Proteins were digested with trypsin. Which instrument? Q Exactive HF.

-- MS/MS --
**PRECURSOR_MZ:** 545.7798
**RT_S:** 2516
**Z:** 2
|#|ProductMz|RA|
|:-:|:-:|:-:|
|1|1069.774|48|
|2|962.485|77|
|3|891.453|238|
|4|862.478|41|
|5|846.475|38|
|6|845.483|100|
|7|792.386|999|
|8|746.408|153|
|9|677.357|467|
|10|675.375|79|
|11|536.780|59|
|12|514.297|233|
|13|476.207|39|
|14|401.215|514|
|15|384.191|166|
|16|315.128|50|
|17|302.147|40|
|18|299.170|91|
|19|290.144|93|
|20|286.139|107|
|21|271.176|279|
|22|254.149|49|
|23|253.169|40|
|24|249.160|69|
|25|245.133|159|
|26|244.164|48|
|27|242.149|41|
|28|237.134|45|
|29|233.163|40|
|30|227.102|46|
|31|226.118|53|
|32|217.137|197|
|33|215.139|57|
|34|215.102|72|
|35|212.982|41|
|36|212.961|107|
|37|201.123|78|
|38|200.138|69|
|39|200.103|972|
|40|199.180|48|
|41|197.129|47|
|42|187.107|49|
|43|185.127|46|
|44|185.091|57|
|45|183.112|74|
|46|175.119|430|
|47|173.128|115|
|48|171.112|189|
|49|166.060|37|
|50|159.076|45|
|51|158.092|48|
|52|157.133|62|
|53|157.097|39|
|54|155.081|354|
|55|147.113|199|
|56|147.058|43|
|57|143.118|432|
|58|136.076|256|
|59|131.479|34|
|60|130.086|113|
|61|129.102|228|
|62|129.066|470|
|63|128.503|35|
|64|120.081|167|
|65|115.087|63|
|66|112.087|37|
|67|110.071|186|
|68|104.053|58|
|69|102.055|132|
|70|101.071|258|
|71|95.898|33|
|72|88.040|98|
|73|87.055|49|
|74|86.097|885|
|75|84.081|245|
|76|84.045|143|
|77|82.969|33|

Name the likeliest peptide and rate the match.
GAAVDYLPER 0.99

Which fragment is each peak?
84.045 immonium E-H2O
86.097 immonium L/I
88.040 immonium D
101.071 a(2)
102.055 immonium E
112.087 immonium R-NH3
129.066 b(2)
136.076 immonium Y
143.118 int(AV-CO)
158.092 y(1)-NH3
171.112 int(AV)
175.119 y(1)
187.107 int(VD-CO)
200.103 b(3)
215.102 int(VD)
227.102 int(PE)
242.149 int(AAV)
271.176 a(4)
286.139 int(AVD)
299.170 b(4)
384.191 y(3)-NH3
401.215 y(3)
514.297 y(4)
536.780 prec-H2O^2+
677.357 y(5)
792.386 y(6)
891.453 y(7)
962.485 y(8)

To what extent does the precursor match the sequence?
From the calculated m/z, 545.7800, an error of -0.4 ppm follows.

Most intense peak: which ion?
Ion: y(6). m/z: 792.386. Corresponds to the last 6 residues (DYLPER), charge 1+.

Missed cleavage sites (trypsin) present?
Zero.

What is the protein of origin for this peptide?
Prolyl 4-hydroxylase subunit alpha-1 (P4HA1, Q1RMU3), residues 277 to 286.